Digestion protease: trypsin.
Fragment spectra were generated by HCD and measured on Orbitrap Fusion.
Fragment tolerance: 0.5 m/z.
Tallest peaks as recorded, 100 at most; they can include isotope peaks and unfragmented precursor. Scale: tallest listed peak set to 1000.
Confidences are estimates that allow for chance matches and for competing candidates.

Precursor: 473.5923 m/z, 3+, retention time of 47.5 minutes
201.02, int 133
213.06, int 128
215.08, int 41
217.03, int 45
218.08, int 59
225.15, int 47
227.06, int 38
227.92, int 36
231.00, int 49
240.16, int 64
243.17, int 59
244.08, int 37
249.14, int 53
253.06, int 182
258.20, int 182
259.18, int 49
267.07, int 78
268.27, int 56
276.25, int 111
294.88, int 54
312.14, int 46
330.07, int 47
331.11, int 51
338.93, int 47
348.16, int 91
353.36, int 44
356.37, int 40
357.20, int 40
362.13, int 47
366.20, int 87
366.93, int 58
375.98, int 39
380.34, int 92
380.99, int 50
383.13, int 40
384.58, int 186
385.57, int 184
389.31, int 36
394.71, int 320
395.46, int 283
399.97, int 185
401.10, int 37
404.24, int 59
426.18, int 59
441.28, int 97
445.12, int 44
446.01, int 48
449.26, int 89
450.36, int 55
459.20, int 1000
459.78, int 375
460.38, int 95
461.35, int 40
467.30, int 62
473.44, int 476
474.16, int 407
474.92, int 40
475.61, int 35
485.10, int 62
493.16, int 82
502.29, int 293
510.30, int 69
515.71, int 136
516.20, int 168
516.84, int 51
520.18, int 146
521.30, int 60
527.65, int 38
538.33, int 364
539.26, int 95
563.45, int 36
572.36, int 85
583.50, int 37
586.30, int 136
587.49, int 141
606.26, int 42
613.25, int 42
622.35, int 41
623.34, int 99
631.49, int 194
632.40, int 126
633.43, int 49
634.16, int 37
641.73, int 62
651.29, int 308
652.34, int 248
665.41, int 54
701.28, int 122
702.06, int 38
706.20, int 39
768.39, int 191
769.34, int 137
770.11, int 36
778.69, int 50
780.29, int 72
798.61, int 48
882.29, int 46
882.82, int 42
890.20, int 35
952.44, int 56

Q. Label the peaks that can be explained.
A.
y2+ +EK	276.25
y4+ +IL	502.29
y5+ +E	631.49
y6+ +H	768.39
y6++	384.58
y7++ +I	441.28
y8+ +A	952.44
b2+ +HD	253.06
b3+ +L	366.20
b5+ +TA	538.33
b6+ +I	651.29
b7++ +H	394.71
b8++ +E	459.20
b9++ +I	516.20
b10++ +L	572.36
b3-H2O+	348.16
b4-H2O+	449.26
b5-H2O+	520.18
b5-H2O+ M+1	521.30
b5+ M+1	539.26

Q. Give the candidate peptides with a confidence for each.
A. HDLTAIHEILEK
Estimated probability: 0.99

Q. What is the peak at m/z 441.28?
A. The ion y7++ accounts for m/z 441.28: the last 7 residues (IHEILEK), charge 2+.

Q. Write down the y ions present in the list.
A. y2, y4, y5, y6, y7 and y8.

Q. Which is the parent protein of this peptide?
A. Serine/threonine-protein kinase BSK5 (BSK5, Q9FIL1), residues 346 to 357.